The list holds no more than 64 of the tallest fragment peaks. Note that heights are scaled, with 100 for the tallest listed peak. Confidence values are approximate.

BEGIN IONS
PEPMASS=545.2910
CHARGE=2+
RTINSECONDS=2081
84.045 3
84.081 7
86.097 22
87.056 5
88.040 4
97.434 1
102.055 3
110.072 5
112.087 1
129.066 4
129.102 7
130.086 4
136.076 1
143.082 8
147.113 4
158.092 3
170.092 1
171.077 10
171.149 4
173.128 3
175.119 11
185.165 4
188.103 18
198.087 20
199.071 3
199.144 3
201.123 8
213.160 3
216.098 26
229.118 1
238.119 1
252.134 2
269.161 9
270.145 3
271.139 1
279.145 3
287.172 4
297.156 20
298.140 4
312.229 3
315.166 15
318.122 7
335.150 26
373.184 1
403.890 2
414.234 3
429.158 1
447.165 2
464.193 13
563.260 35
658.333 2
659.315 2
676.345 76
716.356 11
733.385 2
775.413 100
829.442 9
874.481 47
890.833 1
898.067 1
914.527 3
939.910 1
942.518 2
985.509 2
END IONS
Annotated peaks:
m/z 84.045: imm E-H2O
m/z 86.097: imm L/I
m/z 87.056: a1
m/z 102.055: imm E
m/z 112.087: imm R-NH3
m/z 158.092: y1-NH3
m/z 171.149: internal VV-CO
m/z 173.128: internal TV-CO
m/z 175.119: y1
m/z 185.165: internal VL-CO
m/z 188.103: a2
m/z 198.087: b2-H2O
m/z 199.071: b2-NH3
m/z 199.144: internal VV
m/z 201.123: internal TV
m/z 213.160: internal VL
m/z 216.098: b2
m/z 229.118: internal VE
m/z 287.172: a3
m/z 297.156: b3-H2O
m/z 298.140: b3-NH3
m/z 312.229: internal VVL
m/z 315.166: b3
m/z 318.122: y2-NH3
m/z 335.150: y2
m/z 414.234: b4
m/z 447.165: y3-NH3
m/z 464.193: y3
m/z 563.260: y4
m/z 658.333: y5-H2O
m/z 659.315: y5-NH3
m/z 676.345: y5
m/z 775.413: y6
m/z 874.481: y7
Proposed peptide: NTVVLVEC(cam)R [confident, 99%]
Modified residues: carbamidomethylation on C8 | Formula: C45H80N14O15S | Error: +2.4 ppm | Explained intensity: 81% | Backbone bonds with an ion: 7 of 8 | Protein match: Sodium/potassium-transporting ATPase subunit beta (A0A5K4FAC5) | Residues: 253-261 | Measured neutral mass: 1088.567 Da | Order taken from the database: N1-T2

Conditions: Species: Schistosoma mansoni. Sample conditions: material: esophageal fragment; time: adult, 45 days after mouse infection. Digestion was done with trypsin.